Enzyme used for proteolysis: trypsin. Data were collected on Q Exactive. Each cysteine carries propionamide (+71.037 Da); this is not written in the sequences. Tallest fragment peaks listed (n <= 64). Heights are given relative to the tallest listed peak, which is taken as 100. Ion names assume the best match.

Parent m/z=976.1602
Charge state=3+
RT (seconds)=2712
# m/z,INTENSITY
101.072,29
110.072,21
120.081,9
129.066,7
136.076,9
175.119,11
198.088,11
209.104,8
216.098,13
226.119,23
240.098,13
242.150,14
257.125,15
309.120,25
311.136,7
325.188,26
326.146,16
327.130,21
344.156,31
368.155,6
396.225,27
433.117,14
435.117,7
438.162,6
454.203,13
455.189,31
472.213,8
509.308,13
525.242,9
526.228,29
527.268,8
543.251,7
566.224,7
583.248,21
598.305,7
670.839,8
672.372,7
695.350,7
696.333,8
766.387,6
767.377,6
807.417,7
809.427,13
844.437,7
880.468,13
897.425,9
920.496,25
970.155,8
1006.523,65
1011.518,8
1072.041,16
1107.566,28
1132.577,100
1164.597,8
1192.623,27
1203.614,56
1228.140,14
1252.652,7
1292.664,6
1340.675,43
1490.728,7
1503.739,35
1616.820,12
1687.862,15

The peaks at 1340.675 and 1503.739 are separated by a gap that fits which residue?
The two peaks differ by 163.064; this matches tyrosine (Y), residue mass 163.063.

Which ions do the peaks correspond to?
ion	m/z
a1	101.072
Imm-H	110.072
Imm-F	120.081
int(AG)	129.066
Imm-Y	136.076
y1	175.119
b2-H2O	198.088
int(HA)	209.104
b2	216.098
int(PQ)	226.119
int(AGI)	242.150
int(QQ)	257.125
int(PQV)	325.188
b3-H2O	326.146
b3-NH3	327.130
b3	344.156
int(PQVA)	396.225
b4-H2O	454.203
b4-NH3	455.189
b4	472.213
int(PQVAI)	509.308
b5-H2O	525.242
b5-NH3	526.228
b5	543.251
b6-NH3	583.248
y13++	670.839
int(PQVAIY)	672.372
b7-H2O	695.350
b7-NH3	696.333
b8-H2O	766.387
b8-NH3	767.377
y8	807.417
y16++	844.437
b9-H2O	897.425
y9	920.496
parent-H2O+++	970.155
y19++	1006.523
y20++	1072.041
y21++	1107.566
y11	1132.577
y23++	1192.623
y12	1203.614
y24++	1228.140
y13	1340.675
y14	1503.739
y15	1616.820
y16	1687.862

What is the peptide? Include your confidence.
QSQQAGIAMPQVAIYHAPDINAFATGAR
Probability: 99%

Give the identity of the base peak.
m/z 1132.577 is due to y11, that is, the last 11 residues (PDINAFATGAR), charge 1+.

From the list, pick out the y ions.
y1, y8, y9, y11, y12, y13, y14, y15, y16, y19, y20, y21, y23 and y24.

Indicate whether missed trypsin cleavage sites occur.
No, none.